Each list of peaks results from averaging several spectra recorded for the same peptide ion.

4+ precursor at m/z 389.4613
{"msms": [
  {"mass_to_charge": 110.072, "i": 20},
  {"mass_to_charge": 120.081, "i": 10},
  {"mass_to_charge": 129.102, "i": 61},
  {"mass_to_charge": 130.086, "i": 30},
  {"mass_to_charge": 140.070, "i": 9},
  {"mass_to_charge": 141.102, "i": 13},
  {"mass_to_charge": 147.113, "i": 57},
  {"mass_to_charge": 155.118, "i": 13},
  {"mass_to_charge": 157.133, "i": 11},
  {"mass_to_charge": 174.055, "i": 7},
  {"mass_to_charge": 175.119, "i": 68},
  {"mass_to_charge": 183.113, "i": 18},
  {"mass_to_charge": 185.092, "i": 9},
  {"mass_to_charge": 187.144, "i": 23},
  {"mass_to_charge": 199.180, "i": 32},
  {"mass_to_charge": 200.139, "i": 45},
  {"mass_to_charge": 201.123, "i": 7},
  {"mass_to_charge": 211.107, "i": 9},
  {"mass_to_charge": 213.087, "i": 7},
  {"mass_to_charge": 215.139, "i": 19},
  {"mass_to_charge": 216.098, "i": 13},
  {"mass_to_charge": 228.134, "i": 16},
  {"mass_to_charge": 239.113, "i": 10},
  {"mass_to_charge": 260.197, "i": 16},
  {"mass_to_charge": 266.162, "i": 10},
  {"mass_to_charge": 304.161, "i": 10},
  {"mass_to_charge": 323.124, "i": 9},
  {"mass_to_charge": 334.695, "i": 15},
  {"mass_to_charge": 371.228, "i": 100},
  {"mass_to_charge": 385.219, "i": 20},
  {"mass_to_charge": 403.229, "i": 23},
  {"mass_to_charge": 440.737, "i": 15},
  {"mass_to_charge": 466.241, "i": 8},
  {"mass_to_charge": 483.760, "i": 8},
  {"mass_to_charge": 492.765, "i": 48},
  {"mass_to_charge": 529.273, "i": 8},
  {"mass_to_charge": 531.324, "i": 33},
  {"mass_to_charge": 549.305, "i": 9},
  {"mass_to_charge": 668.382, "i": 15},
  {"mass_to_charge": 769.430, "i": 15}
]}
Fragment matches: 175.119 y1 | 304.161 y2 | 403.229 y3 | 531.324 y4 | 668.382 y5 | 334.695 y5 2+ | 769.430 y6 | 385.219 y6 2+ | 492.765 y8 2+ | 549.305 y9 2+ | 228.134 b2 | 440.737 y7-NH3 2+ | 483.760 y8-H2O 2+ | 211.107 b2-NH3 | 200.139 a2 | 183.113 int. LS-H2O | 187.144 int. TL-CO | 201.123 int. LS | 215.139 int. TL | 216.098 int. SQ | 239.113 int. TH | 266.162 int. HK | 110.072 imm. H
Rank 1: NLETLSQTHKVER [almost certain]
PTMs: none; Calculated mass: 1553.8162 Da; Protein's organism: Escherichia coli; Order not shown by the fragments: N1-L2, E3-T4, S6-Q7

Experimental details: Sample from Escherichia coli. Tandem mass spectra were obtained by HCD.